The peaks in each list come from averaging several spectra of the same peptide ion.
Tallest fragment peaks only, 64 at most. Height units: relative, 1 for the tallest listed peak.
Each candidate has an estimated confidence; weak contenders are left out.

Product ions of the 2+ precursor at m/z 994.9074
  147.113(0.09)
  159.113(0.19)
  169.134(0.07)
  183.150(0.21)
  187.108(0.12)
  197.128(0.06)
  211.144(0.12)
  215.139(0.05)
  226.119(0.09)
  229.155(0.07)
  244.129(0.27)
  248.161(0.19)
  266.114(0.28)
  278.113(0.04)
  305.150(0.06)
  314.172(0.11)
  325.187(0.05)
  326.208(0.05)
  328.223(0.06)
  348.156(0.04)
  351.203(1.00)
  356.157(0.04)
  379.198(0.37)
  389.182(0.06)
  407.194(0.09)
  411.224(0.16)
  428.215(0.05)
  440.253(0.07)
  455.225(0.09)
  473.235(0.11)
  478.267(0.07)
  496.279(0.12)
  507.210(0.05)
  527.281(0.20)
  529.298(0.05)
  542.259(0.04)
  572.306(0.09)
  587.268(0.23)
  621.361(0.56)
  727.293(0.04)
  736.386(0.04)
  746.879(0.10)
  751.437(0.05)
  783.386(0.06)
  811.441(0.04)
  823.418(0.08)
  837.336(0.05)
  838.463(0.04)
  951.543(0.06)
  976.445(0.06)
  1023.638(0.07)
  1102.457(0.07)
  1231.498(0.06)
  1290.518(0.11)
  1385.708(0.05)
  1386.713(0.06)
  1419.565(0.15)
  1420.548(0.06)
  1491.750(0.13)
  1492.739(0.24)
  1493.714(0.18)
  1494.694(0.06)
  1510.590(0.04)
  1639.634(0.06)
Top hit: SVYGYGMC(gsh)SDPLYTK (99%)
Mods: glutathionylation on C8; Formula: C85H125N19O30S3; Monoisotopic mass: 1987.8002 Da; Matched intensity: 30%; Order not shown by the fragments: S1-V2, G6-M7, P11-L12
Peak labels: 621.36 = y5, 379.20 = a4, 159.11 = a2, 248.16 = y2, 411.22 = y3, 1419.57 = y10, 187.11 = b2, 407.19 = b4, 147.11 = y1, 823.42 = y7, 1639.63 = y12, 1420.55 = y10+i, 389.18 = b4-H2O, 1231.50 = y8, 736.39 = y6, 278.11 = int GYG

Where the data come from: Organism(s): Escherichia coli. The peptide ions were fragmented by HCD.